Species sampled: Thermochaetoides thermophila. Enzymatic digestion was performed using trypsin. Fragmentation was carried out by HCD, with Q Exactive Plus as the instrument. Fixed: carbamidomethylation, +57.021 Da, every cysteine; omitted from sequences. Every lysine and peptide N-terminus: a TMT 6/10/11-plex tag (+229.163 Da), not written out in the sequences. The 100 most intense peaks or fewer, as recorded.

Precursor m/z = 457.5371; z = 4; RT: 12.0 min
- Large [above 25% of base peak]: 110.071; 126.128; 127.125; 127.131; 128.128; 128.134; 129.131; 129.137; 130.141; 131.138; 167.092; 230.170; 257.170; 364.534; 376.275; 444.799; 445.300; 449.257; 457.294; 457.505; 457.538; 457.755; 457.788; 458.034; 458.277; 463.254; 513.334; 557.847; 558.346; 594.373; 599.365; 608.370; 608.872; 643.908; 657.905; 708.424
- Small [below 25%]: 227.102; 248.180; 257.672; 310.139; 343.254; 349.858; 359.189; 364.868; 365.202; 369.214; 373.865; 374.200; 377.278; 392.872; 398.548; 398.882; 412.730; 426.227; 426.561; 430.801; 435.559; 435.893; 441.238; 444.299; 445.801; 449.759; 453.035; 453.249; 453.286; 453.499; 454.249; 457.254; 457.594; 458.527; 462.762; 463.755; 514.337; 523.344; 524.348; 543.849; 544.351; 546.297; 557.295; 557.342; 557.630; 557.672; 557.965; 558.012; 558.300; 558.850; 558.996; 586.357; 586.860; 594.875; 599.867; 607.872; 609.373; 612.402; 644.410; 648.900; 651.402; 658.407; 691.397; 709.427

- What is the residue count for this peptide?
  Length: 10 residues.

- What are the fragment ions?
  {"110.071": "Imm-H", "126.128": "reporter", "127.125": "reporter", "127.131": "reporter", "128.128": "reporter", "128.134": "reporter", "129.131": "reporter", "129.137": "reporter", "130.141": "reporter", "131.138": "reporter", "227.102": "internal-PE", "230.170": "tag ion", "257.170": "y2++", "257.672": "y2++ iso1", "343.254": "b1", "376.275": "y1", "377.278": "y1 iso1", "444.299": "b2", "444.799": "b4++", "445.300": "b4++ iso1", "445.801": "b4++ iso2", "453.035": "p-H2O++++", "453.286": "p-H2O++++ iso1", "457.538": "p++++", "457.788": "p++++ iso1", "458.034": "p++++ iso2", "513.334": "y2", "514.337": "y2 iso1", "557.847": "b6++", "599.365": "b7-H2O++", "599.867": "b7-H2O++ iso1", "608.370": "b7++", "608.872": "b7++ iso1", "609.373": "b7++ iso2", "612.402": "y3", "648.900": "y7++", "657.905": "b8++", "658.407": "b8++ iso1"}

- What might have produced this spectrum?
  LTSKPETVHK, 99%

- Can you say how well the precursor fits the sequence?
  The expected m/z is 457.5381, making the error -2.3 ppm.